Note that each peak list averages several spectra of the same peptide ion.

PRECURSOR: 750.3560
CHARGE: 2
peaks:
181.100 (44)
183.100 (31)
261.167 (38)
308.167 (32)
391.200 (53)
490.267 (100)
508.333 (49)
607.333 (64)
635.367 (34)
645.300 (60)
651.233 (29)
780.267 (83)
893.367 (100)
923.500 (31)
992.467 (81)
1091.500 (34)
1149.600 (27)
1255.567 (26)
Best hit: Q[Gln->pyro-Glu]VPTVVIEC[Carbamidomethyl]DDNK, 99%
Mods: cyclisation to pyroglutamate on Q1 and carbamidomethylation on C9; Chemical formula: C63H102N16O24S; Calculated mass: 1498.6974 Da; Species: Rattus norvegicus; Residues the ladder does not order: Q1-V2, C9-K13
Annotated peaks: b3 at 308.167, b4-H2O at 391.200, b5-H2O at 490.267, b6 at 607.333, y11^2 at 645.300, y5 at 651.233, y6 at 780.267, y7 at 893.367, y8 at 992.467, y9 at 1091.500

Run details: This sample is of Rattus norvegicus origin. Fragmentation mode: CID.